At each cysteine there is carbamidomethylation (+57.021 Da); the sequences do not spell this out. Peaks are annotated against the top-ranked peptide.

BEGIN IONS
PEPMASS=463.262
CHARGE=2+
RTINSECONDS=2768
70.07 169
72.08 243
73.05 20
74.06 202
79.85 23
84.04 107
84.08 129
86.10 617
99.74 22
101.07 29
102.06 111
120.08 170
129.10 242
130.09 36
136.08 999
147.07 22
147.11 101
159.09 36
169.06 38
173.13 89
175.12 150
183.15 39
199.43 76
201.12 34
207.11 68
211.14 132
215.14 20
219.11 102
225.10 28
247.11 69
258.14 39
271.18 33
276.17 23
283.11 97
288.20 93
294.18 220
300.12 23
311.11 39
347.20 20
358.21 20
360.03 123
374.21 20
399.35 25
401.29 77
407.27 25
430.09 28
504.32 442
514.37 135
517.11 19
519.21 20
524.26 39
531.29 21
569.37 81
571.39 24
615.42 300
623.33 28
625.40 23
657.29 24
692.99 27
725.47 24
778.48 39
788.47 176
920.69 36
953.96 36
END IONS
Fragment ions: 175.12 y1 +R, 288.20 y2 +I, 401.29 y3 +I, 514.37 y4 +L, 615.42 y5 +T, 778.48 y6 +Y, 311.11 b2 +M[Oxidation]Y, 271.18 y2-NH3, 247.11 b2-CH4SO, 283.11 a2, 74.06 Imm-T, 86.10 Imm-L/I, 136.08 Imm-Y
Assignment: M[Oxidation]YTLIIR (near certain)
Formula: C42H72N10O11S; Monoisotopic mass: 924.5103 Da; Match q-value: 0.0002; Organism: Schistosoma mansoni; Neutral mass: 924.509 Da; Order not shown by the fragments: none

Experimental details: The sample was sourced from Schistosoma mansoni. Proteins were proteolysed with trypsin. Data were collected on Q Exactive HF.